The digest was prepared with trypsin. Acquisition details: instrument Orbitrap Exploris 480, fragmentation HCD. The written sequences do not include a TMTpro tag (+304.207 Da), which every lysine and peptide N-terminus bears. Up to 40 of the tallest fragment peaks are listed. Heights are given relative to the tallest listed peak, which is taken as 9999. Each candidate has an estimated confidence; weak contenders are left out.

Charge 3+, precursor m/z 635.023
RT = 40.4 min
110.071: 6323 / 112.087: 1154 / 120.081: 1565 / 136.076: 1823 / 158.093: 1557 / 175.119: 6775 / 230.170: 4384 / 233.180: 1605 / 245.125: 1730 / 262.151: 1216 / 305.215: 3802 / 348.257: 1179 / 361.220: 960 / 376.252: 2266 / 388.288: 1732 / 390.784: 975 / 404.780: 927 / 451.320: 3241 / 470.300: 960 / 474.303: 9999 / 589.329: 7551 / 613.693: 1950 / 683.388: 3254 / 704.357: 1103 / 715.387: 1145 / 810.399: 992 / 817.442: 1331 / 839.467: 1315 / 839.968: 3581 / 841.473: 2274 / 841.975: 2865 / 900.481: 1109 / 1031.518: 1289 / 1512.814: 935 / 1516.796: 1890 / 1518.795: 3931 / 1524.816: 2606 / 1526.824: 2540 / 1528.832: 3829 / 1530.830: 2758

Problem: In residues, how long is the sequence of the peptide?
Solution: Residue count: 11.

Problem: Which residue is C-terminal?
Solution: Arginine, symbol R.

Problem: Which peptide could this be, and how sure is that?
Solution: AKMM(ox)LDDIVSR (confidence 0.95); or AKM(ox)MLDDIVSR (confidence 0.05)
Too few site-determining ions to place the modification firmly.

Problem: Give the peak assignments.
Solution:
y(1)	175.12
y(2)	262.15
y(3)	361.22
y(4)	474.30
y(5)	589.33
y(6)	704.36
y(7)	817.44
b(1)	376.25
b(2)++	404.78
b(3)++	470.30
b(7)++	715.39
y(1)-NH3	158.09
y(2)-NH3	245.13
y(8)-CH4SO	900.48
y(9)-CH4SO	1031.52
a(1)	348.26
p-CH4SO+++	613.69
imm(R-NH3)	112.09
whole tag	305.22

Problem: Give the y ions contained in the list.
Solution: y1, y2, y3, y4, y5, y6 and y7.